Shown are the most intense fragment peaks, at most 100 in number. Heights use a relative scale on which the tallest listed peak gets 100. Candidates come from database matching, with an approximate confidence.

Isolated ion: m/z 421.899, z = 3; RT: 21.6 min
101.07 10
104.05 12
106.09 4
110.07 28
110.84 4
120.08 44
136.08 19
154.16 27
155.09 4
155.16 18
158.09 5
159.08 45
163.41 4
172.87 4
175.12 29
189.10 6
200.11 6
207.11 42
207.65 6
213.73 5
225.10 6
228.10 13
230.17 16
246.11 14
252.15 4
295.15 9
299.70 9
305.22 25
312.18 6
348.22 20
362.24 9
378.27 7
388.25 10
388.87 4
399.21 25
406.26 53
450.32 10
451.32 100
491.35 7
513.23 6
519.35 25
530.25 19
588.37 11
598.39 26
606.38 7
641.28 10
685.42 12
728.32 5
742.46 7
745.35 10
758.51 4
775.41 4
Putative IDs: {"(tmtpro)-TLSQMSHR": "near certain"}
Chemical formula: C46[13C]7H91N15[15N]2O16S | Theoretical neutral mass: 1262.6726 Da | Bond coverage: 7 of 7 | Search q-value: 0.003 | Source protein: Rap guanine nucleotide exchange factor 4 (Rapgef4, Q9EQZ6) | Protein positions: 998-1005 | Species: Mus musculus | Neutral mass: 1262.675 Da | Order taken from the database: none
Fragment ions:
ion	m/z
b1	406.26
y1	175.12
Imm-H	110.07
y3	399.21
cleaved tag	305.22
b2	519.35
y4	530.25
Imm-M	104.05
b3-H2O	588.37
Imm-Q	101.07
y6	745.35
y5-NH3	641.28
y2-NH3	295.15
a2	491.35
a1	378.27
b3	606.38
y2	312.18
y4-NH3	513.23
y6-NH3	728.32
y1-NH3	158.09

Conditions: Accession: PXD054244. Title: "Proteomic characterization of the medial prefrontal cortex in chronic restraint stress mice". Sample from Mus musculus. Recorded for this sample: material: medial prefrontal cortex. Protease for the digest: trypsin. These spectra were measured on Orbitrap Fusion Lumos.